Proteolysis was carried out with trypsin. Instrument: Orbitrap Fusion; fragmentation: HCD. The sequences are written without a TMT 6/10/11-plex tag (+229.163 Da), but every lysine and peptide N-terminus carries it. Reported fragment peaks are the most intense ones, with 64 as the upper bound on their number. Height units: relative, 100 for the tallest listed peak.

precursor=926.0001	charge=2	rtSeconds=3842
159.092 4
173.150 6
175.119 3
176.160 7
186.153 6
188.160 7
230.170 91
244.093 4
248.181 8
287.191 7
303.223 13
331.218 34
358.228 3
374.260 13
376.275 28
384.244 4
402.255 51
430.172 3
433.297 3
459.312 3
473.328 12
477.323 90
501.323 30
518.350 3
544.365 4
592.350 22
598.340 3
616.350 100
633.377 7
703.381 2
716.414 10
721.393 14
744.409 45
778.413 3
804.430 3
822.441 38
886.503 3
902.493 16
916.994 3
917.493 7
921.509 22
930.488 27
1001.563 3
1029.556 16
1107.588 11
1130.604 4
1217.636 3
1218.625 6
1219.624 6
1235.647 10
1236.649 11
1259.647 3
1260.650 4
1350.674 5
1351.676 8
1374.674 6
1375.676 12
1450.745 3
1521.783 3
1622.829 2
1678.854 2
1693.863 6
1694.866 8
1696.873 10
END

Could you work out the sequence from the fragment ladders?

From precursor m/z 926.0001 and charge 2+, the neutral mass comes to 1849.986 Da.

y series, reading in from the C-terminus, initial value water plus a proton (19.018):
y1 376.275: +357.257 = K(+229.16)
y2 477.323: +101.048 = T
y3 592.350: +115.027 = D
y4 721.393: +129.043 = E
y5 822.441: +101.048 = T
y6 921.509: +99.068 = V
y7 1107.588: +186.079 = W
y8 1235.647: +128.059 = Q
y9 1350.674: +115.027 = D
Last y ion to MH+: 500.32 = a gap of unknown composition

b ions, from the N-terminus, starting at a proton (1.007):
b1 331.218: +330.211 = T with the terminal +229.16
b2 402.255: +71.037 = A
b3 501.323: +99.068 = V
b4 616.350: +115.027 = D
b5 744.409: +128.059 = Q
b6 930.488: +186.079 = W
b7 1029.556: +99.068 = V
b8 1130.604: +101.048 = T
b9 1259.647: +129.043 = E
b10 1374.674: +115.027 = D
Gap from the last b ion to MH+ - H2O: 458.31 = a gap that may be K(+229.16) + T (this step gives no order)

The assignment is TAVDQWVTEDTK, and calculation gives its mass as 1849.983 Da.

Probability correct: 99%
Peak assignments: immonium W 159.092, whole tag 230.170, int. DQ 244.093, a1 303.223, b1 331.218, a2 374.260, y1 376.275, b2-H2O 384.244, b2 402.255, int. DQW 430.172, y2-H2O 459.312, a3 473.328, y2 477.323, b3 501.323, y3 592.350, b4-H2O 598.340, b4 616.350, y4-H2O 703.381, a5 716.414, y4 721.393, b5 744.409, y5-H2O 804.430, y5 822.441, a6 902.493, precursor-H2O++ 916.994, precursor-NH3++ 917.493, y6 921.509, b6 930.488, a7 1001.563, b7 1029.556, y7 1107.588, b8 1130.604, y8-H2O 1217.636, y8-NH3 1218.625, y8-NH3 isotope 1219.624, y8 1235.647, y8 isotope 1236.649, b9 1259.647, b9 isotope 1260.650, y9 1350.674, b10 1374.674